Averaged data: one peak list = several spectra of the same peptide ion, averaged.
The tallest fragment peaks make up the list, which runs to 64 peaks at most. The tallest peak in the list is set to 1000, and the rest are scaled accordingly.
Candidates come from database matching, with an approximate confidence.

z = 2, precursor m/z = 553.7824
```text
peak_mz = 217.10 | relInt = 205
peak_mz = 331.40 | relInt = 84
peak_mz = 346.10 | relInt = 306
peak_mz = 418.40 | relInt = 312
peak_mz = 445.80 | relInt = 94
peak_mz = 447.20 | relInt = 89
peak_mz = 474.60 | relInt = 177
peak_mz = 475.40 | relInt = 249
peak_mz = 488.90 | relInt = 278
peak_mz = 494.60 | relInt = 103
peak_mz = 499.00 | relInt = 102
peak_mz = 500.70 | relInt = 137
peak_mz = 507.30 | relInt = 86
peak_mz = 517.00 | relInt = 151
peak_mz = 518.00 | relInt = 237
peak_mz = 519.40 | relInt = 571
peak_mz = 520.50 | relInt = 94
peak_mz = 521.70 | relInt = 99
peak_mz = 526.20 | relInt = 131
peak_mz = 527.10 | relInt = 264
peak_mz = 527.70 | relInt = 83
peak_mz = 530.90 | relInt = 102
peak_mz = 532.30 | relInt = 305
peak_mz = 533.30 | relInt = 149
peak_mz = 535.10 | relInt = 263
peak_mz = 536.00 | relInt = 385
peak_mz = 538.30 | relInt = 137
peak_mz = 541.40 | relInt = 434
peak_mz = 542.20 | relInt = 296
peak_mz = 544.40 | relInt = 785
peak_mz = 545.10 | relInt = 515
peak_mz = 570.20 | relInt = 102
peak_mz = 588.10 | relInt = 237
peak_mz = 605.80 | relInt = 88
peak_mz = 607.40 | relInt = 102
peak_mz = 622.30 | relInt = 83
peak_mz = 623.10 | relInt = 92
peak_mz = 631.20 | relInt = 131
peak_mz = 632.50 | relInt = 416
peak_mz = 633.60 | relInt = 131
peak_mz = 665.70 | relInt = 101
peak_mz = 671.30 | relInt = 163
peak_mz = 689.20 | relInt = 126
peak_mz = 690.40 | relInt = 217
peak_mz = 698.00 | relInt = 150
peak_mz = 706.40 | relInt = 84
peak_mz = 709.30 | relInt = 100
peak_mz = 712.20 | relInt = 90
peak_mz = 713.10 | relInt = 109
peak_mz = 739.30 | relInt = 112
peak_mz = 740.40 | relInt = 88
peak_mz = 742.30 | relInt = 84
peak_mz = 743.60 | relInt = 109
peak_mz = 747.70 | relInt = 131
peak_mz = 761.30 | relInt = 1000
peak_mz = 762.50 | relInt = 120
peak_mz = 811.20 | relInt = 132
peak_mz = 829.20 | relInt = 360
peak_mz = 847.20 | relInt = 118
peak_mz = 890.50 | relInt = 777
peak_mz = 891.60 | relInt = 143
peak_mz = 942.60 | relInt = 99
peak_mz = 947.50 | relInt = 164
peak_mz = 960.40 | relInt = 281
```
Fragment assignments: 418.40 [y4] | 519.40 [y5 +T] | 632.50 [y6 +L] | 761.30 [y7 +E] | 890.50 [y8 +E] | 445.80 [y8 2+] | 217.10 [b2 +SE] | 346.10 [b3 +E] | 588.10 [b5 +EL] | 689.20 [b6 +T] | 960.40 [b9 +ATV] | 570.20 [b5-H2O] | 671.30 [b6-H2O] | 742.30 [b7-H2O] | 447.20 [a4] | 544.40 [parent-H2O 2+] | 520.50 [y5 M+1] | 633.60 [y6 M+1] | 891.60 [y8 M+1]
Proposed peptides:
- SEEELTATVK (99%)
Theoretical neutral mass: 1105.5503 Da | Share of listed intensity explained: 44% | Backbone bonds with an ion: 6 of 9 | Protein's organism: Schizosaccharomyces pombe | Residues whose order the peaks leave open: S1-E2, A7-V9

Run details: Source species: Schizosaccharomyces pombe. Method used for fragmentation: CID. Expect fragment mass errors of up to 0.5 m/z.